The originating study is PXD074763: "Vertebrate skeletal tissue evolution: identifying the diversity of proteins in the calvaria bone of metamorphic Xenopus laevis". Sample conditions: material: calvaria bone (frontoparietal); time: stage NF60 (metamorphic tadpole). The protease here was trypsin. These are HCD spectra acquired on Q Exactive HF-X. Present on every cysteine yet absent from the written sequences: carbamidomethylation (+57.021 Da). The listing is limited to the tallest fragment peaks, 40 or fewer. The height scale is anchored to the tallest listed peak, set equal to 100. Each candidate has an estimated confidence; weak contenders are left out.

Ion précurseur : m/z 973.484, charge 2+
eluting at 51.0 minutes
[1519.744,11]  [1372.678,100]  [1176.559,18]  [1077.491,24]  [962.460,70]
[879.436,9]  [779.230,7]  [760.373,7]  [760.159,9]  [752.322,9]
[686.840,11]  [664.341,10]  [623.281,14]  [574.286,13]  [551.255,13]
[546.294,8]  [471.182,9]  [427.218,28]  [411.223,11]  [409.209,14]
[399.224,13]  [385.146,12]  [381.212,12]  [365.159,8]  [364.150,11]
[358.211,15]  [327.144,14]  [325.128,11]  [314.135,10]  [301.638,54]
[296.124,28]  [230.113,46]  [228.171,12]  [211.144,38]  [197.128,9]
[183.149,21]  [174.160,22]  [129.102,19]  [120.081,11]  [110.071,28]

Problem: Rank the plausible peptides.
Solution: ESPLFPVVDPIECNTTK, probability 0.99

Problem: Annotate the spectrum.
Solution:
Imm-F 120.081
y1-H2O 129.102
int. PL-CO 183.149
int. PV 197.128
int. PL 211.144
b3-H2O 296.124
b3 314.135
int. PLF 358.211
a4 399.224
b4-H2O 409.209
int. PVVD 411.223
b4 427.218
a5 546.294
b5 574.286
y5 623.281
y12 2+ 686.840
y6 752.322
y13 2+ 760.373
y8 962.460
y9 1077.491
y10 1176.559
y12 1372.678
y13 1519.744

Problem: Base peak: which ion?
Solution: m/z 1372.678 is labelled y12, which refers to the last 12 residues (PVVDPIECNTTK), charge 1+.

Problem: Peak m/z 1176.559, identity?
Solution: The peak at m/z 1176.559 belongs to y10, i.e. the last 10 residues (VDPIECNTTK), charge 1+.